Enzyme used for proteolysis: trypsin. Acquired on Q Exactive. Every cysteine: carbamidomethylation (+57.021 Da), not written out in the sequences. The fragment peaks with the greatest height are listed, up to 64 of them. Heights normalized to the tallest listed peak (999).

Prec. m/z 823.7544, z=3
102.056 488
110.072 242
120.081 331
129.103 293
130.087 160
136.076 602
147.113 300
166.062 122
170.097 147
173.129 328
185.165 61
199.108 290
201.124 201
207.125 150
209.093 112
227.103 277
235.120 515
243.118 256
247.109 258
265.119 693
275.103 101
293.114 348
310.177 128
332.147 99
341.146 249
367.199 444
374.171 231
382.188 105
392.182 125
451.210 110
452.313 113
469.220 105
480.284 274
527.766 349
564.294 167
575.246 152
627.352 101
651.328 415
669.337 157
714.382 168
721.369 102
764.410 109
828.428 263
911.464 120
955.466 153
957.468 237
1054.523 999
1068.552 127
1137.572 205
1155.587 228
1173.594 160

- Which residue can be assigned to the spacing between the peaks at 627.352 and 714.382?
  Taking the difference yields 87.030, in agreement with serine (S), residue mass 87.032.

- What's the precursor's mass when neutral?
  2468.241 Da, which is the difference m/z − 1.00728 multiplied by 3.

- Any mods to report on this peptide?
  No.

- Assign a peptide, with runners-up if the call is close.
  - EYVLPHFSISIEPENSFIGYK, 0.99

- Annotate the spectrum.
  147.113: y1; 310.177: y2; 367.199: y3; 480.284: y4; 627.352: y5; 714.382: y6; 828.428: y7; 957.468: y8; 1054.523: y9; 527.766: y9++; 293.114: b2; 392.182: b3; 1173.594: b10; 129.103: y1-H2O; 130.087: y1-NH3; 275.103: b2-H2O; 374.171: b3-H2O; 721.369: b6-H2O; 955.466: b8-H2O; 1068.552: b9-H2O; 1155.587: b10-H2O; 102.056: a1; 265.119: a2; 173.129: SI-CO internal; 199.108: EP-CO internal; 201.124: SI internal; 207.125: PH-CO internal; 209.093: EP-H2O internal; 227.103: EP internal; 235.120: PH internal; 341.146: PEN internal; 382.188: PHF internal; 469.220: PHFS internal; 575.246: PENSF internal; 669.337: PHFSIS internal; 110.072: imm(H); 120.081: imm(F); 136.076: imm(Y)

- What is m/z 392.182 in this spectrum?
  The annotation at m/z 392.182 is b3, which stands for the first 3 residues (EYV), charge 1+.

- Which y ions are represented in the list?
  y1, y2, y3, y4, y5, y6, y7, y8 and y9.